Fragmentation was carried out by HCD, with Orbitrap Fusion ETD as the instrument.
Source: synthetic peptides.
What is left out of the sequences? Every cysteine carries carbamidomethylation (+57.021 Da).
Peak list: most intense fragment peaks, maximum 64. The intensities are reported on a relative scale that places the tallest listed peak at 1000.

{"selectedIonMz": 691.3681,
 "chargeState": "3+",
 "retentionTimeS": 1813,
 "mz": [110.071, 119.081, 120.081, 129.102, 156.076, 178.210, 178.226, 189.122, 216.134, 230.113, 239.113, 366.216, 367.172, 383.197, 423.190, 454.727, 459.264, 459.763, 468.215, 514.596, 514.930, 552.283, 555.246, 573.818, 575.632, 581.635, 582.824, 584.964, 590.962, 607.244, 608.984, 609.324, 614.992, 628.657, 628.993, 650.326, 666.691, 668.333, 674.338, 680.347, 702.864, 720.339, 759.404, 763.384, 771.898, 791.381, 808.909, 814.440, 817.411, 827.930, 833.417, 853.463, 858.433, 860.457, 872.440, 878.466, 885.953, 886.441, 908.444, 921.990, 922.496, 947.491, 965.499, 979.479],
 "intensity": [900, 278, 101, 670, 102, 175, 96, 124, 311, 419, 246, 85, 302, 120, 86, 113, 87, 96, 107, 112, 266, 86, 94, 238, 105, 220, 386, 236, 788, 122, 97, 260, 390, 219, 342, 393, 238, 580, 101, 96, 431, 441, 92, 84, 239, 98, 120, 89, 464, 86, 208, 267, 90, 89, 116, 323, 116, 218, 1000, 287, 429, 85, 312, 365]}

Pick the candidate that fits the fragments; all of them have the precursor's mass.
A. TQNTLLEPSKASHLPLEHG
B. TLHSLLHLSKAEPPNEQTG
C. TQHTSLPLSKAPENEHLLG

TQHTSLPLSKAPENEHLLG, candidate C. Counting the matched b and y ions gives 4 for A, 1 for B and 19 for C.

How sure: probable, 90%
What each peak is:
110.071  immonium H
189.122  y2
216.134  internal SK
230.113  b2
239.113  internal HT
367.172  b3
383.197  b7++
454.727  y8++
468.215  b4
555.246  b5
573.818  b11-H2O++
582.824  b11++
607.244  internal PENEH
614.992  y17+++
650.326  b6-H2O
668.333  b6
702.864  y13++
720.339  internal PENEHL
759.404  y14++
808.909  b15-NH3++
817.411  b15++
853.463  y16++
860.457  b8-H2O
878.466  b8
885.953  b16++
886.441  b16++ M+1
908.444  y8
921.990  y17++
922.496  y17++ M+1
947.491  b9-H2O
965.499  b9
979.479  y9